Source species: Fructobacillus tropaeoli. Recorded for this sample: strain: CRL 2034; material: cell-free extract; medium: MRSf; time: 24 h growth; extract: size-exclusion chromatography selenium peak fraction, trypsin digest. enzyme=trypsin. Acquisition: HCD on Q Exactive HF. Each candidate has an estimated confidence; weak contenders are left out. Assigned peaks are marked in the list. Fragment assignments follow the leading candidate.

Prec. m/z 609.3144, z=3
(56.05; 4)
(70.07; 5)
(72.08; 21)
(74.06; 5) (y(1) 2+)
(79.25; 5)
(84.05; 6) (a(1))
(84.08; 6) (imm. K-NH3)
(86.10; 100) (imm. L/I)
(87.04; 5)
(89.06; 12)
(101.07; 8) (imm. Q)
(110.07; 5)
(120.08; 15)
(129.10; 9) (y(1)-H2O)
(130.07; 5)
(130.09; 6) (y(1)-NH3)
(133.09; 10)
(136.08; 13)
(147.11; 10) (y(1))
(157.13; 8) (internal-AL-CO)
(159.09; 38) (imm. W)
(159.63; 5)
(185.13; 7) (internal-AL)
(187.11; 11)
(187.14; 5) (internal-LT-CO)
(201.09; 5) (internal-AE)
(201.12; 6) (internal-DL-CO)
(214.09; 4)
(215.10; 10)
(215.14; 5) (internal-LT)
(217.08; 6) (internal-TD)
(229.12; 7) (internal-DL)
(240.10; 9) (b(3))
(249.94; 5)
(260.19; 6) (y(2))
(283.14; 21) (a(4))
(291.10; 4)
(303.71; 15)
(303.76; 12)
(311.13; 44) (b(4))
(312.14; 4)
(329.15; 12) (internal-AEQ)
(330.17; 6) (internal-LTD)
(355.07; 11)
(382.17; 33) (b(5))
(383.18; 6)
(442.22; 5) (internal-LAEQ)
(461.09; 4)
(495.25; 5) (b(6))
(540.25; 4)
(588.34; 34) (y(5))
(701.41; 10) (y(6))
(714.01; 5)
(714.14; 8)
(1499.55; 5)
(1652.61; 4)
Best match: [Gln->pyro-Glu]-QGAAALTDLDWLAEQIK - almost certain
PTMs: cyclisation to pyroglutamate on the N-terminus
Formula: C82H128N20O27
Mass error: -2.4 ppm
Share of listed intensity explained: 66%
Neutral mass: 1824.921 Da
Order not shown by the fragments: Q1-A3, T7-W11, A13-Q15